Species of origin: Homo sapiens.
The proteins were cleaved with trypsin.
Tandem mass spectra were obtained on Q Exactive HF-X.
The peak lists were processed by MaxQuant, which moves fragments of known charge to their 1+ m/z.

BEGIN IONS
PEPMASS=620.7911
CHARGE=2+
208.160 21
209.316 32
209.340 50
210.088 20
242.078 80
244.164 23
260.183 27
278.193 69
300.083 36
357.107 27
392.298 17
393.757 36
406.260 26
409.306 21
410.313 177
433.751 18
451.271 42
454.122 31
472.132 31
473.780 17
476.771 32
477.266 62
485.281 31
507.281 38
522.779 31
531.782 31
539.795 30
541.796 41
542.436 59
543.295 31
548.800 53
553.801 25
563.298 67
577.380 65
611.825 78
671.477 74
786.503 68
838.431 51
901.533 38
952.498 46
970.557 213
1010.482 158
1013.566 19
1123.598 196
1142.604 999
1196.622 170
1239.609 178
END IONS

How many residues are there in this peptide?
10 residues in total.

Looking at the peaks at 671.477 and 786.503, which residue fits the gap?
The two peaks differ by 115.026; this matches aspartate (D), residue mass 115.027.

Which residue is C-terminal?
Lysine [K].

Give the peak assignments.
242.078 b3-H3PO4, 357.107 b4-H3PO4, 393.757 y6(2+), 410.313 y3, 451.271 y7(2+), 472.132 b5-H3PO4, 542.436 y4, 543.295 y9-H3PO4(2+), 671.477 y5, 786.503 y6, 901.533 y7, 970.557 y8-H3PO4

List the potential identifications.
GDS[Phospho]DDEK[Label:2H(4)]PR[Label:13C(6)]K[Label:2H(4)] 0.99

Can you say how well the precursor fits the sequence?
Expected m/z 620.7913; deviation -0.2 ppm.

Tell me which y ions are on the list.
y3, y4, y5, y6 and y7.

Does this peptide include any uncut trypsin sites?
No, none.

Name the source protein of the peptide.
Apoptotic chromatin condensation inducer in the nucleus (ACIN1, Q9UKV3), residues 214 to 223.